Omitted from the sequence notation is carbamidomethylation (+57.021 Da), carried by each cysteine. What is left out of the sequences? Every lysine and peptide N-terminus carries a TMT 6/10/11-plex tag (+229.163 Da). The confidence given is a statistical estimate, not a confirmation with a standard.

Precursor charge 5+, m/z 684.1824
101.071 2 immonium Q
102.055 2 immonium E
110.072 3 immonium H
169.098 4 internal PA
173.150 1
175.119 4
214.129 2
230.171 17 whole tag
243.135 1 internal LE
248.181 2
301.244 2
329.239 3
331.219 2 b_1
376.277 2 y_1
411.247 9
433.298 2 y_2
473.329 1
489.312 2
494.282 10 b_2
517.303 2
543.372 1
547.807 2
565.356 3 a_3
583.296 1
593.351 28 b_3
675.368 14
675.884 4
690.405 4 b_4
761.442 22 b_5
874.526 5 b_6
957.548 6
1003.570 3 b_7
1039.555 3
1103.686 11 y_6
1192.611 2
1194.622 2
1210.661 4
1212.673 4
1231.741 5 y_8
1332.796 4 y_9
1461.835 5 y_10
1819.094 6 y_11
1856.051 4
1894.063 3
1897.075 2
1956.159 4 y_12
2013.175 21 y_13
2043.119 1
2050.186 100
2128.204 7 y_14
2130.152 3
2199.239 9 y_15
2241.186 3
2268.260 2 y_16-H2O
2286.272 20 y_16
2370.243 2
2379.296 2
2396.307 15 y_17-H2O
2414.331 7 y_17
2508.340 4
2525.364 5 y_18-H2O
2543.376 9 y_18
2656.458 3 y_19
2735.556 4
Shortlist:
* TYVPALEQSADGHKETGAPSKEGK: 0.99
PTMs: only the fixed ones; Theoretical neutral mass: 3415.8759 Da; Precursor error: -0.1 ppm; Backbone bonds with an ion: 19 of 23; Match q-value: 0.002; From protein: RNA-binding protein 10 (RBM10, P98175); Protein positions: 614-637; Species: Homo sapiens; Measured neutral mass: 3415.876 Da; Residues whose order the peaks leave open: G17-A18, P19-E22

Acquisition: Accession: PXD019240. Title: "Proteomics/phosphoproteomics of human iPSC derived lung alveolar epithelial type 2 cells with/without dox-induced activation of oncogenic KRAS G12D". The analysed material came from Homo sapiens. Sample details: strain: iPSC line with NKX2-1 GFP and SFTPC tdTomato reporters; material: iPSC-derived alveolar epithelial type 2 cells; genotype: doxycycline-inducible KRAS G12D in AAVS1; extract: whole proteome; tmt mix: doxycycline vs vehicle. Digestion was done with trypsin. Note that the instrument was Q Exactive HF-X. Peaks come from MaxQuant's processed lists, in which most multiply charged fragments are given as 1+.